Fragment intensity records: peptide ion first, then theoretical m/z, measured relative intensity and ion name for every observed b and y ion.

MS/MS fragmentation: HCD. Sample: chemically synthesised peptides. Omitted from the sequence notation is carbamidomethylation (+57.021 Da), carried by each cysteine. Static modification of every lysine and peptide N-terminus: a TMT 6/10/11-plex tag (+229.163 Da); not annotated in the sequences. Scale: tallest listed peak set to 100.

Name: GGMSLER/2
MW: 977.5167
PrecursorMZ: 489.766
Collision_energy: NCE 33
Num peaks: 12
175.119 100 y1
287.192 4 b1
304.162 3 y2
344.213 4 b2
417.246 2 y3
475.254 17 b3
504.278 4 y4
562.286 42 b4
635.318 1 y5
675.370 31 b5
692.340 4 y6
804.412 33 b6

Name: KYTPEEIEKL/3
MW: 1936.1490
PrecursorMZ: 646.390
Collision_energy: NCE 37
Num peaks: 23
132.102 4 y1
294.218 36 b1 2+
375.749 57 b2 2+
426.273 100 b3 2+
489.360 64 y2
539.321 58 b5 2+
587.428 36 b1
603.842 73 b6 2+
618.402 56 y3
660.384 16 b7 2+
724.906 20 b8 2+
731.486 37 y4
750.491 20 b2
851.539 22 b3
860.529 25 y5
989.572 14 y6
1077.635 10 b5
1086.624 51 y7
1187.672 7 y8
1206.677 20 b6
1319.761 5 b7
1350.735 4 y9
1448.804 3 b8

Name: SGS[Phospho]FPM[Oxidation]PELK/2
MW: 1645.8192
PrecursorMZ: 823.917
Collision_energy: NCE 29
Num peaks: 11
317.202 29 b1
374.224 30 b2
376.276 86 y1
480.275 5 y6 2+
489.360 57 y2
541.222 12 b3
688.290 8 b4
715.455 100 y4
932.379 7 b6
959.543 42 y6
1106.612 23 y7

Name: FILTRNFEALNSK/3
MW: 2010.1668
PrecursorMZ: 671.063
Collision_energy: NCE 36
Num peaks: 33
289.179 2 y3 2+
345.721 1 y4 2+
376.276 41 y1
377.239 56 b1
430.781 27 b5 2+
463.308 65 y2
487.803 14 b6 2+
490.323 43 b2
561.337 11 b7 2+
577.351 100 y3
603.407 47 b3
625.858 51 b8 2+
654.367 5 y9 2+
661.377 32 b9 2+
690.435 49 y4
704.454 29 b4
704.891 11 y10 2+
717.919 16 b10 2+
761.472 75 y5
774.940 18 b11 2+
817.975 33 y12 2+
818.456 44 b12 2+
860.556 2 b5
890.514 19 y6
974.598 1 b6
1037.583 9 y7
1151.626 11 y8
1250.709 7 b8
1321.747 4 b9
1434.831 4 b10
1521.859 1 y11
1548.874 3 b11
1635.906 1 b12

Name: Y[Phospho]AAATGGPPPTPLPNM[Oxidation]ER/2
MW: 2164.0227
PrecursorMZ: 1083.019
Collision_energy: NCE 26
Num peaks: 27
175.119 30 y1
304.162 7 y2
451.197 8 y3
473.200 33 b1
544.237 20 b2
615.274 29 b3
662.293 73 y5
686.311 42 b4
787.359 28 b5
844.380 22 b6
872.429 48 y7
901.402 100 b7
973.477 7 y8
998.455 18 b8
1070.530 14 y9
1095.507 8 b9
1167.583 27 y10
1264.635 61 y11
1293.608 14 b11
1321.657 16 y12
1378.678 27 y13
1479.726 18 y14
1503.745 42 b13
1550.763 8 y15
1621.800 10 y16
1692.837 6 y17
1990.918 6 b17

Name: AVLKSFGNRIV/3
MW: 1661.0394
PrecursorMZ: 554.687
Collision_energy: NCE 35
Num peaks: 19
118.086 14 y1
231.170 26 y2
301.207 64 b1
387.271 7 y3
400.276 52 b2
435.812 100 b4 2+
479.328 81 b5 2+
501.314 7 y4
513.360 19 b3
552.863 98 b6 2+
558.336 24 y5
575.351 26 y8 2+
581.373 74 b7 2+
631.893 57 y9 2+
638.395 67 b8 2+
681.427 55 y10 2+
705.404 26 y6
716.445 7 b9 2+
792.436 26 y7

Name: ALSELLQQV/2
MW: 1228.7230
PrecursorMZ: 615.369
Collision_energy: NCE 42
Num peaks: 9
118.086 4 y1
246.145 4 y2
301.207 13 b1
414.291 14 b2
501.323 15 b3
630.366 100 b4
743.450 61 b5
856.534 12 b6
984.593 2 b7

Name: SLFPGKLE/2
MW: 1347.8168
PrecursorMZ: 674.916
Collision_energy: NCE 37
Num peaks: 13
317.202 18 b1
386.742 2 y5 2+
430.286 25 b2
544.847 13 b6 2+
577.355 30 b3
601.389 8 b7 2+
618.402 3 y3
674.407 20 b4
675.424 100 y4
731.429 1 b5
772.477 42 y5
919.545 10 y6
1032.629 4 y7

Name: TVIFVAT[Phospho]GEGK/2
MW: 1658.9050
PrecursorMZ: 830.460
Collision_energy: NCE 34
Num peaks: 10
331.218 67 b1
376.276 84 y1
430.286 100 b2
433.297 56 y2
543.370 97 b3
562.340 9 y3
619.361 72 y4
690.439 84 b4
789.507 64 b5
860.544 23 b6

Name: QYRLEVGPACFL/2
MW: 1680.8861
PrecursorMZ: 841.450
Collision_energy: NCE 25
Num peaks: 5
664.312 40 y6
702.369 100 b10 2+
775.903 100 b11 2+
919.520 20 b5
1018.588 40 b6

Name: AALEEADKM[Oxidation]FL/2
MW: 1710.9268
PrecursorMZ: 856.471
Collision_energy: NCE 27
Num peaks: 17
301.207 57 b1
372.244 57 b2
485.328 50 b3
614.371 50 b4
643.871 50 b8 2+
717.389 64 b9 2+
743.414 43 b5
783.464 100 y4
790.923 86 b10 2+
814.451 21 b6
898.491 14 y5
929.478 100 b7
969.528 21 y6
1098.570 14 y7
1227.613 14 y8
1340.697 7 y9
1411.734 7 y10